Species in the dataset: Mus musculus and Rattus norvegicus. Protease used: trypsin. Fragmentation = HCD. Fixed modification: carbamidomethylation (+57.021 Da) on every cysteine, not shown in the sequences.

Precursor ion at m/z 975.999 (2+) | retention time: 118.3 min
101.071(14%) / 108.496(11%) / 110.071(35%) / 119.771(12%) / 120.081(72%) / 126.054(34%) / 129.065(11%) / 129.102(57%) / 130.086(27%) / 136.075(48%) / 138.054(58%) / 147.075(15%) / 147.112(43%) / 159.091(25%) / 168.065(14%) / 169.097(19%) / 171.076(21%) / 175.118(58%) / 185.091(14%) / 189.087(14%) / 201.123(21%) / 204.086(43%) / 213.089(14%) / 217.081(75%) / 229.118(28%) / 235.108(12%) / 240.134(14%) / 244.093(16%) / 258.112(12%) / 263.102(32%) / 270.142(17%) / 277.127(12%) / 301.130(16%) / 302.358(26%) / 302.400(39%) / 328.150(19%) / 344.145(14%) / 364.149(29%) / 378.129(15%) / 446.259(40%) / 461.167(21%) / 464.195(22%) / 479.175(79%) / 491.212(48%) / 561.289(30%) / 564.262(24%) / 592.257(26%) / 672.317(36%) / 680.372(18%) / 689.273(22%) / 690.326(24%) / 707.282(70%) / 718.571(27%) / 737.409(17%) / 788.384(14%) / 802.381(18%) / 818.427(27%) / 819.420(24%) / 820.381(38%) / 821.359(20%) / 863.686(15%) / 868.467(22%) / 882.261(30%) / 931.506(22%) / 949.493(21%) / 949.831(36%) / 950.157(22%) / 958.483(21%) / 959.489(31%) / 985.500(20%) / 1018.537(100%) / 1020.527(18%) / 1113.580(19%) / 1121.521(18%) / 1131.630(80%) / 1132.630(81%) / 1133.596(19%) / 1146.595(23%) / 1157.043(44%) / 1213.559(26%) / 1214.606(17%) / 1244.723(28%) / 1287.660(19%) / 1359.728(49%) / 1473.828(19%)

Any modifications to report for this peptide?
No reportable modification.

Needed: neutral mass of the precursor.
The neutral mass is 1949.983 Da, from (m/z − 1.00728) × 2.

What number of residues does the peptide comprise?
17 residues long.

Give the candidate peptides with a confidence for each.
TDFDLDIISLKEDGLEK
How sure: near certain, 99%

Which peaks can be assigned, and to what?
147.112  y1
446.259  y4
561.289  y5
690.326  y6
818.427  y7
931.506  y8
1018.537  y9
1131.630  y10
1244.723  y11
1359.728  y12
680.372  y12++
217.081  b2
364.149  b3
479.175  b4
592.257  b5
707.282  b6
820.381  b7
129.102  y1-H2O
130.086  y1-NH3
672.317  y6-H2O
461.167  b4-H2O
689.273  b6-H2O
189.087  a2
564.262  a5
201.123  IS internal
229.118  DL internal
235.108  DF-CO internal
263.102  DF internal
344.145  DLD internal
378.129  DFD internal
491.212  DFDL internal
120.081  imm F
819.420  y7 isotope
1132.630  y10 isotope

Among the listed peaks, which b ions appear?
b2, b3, b4, b5, b6 and b7.

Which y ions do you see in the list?
y1, y4, y5, y6, y7, y8, y9, y10, y11 and y12.

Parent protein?
Glutamate receptor ionotropic, kainate 3 (Grik3, B1AS29, Mus musculus), residues 388 to 404; number of other genes with the same peptide: 1.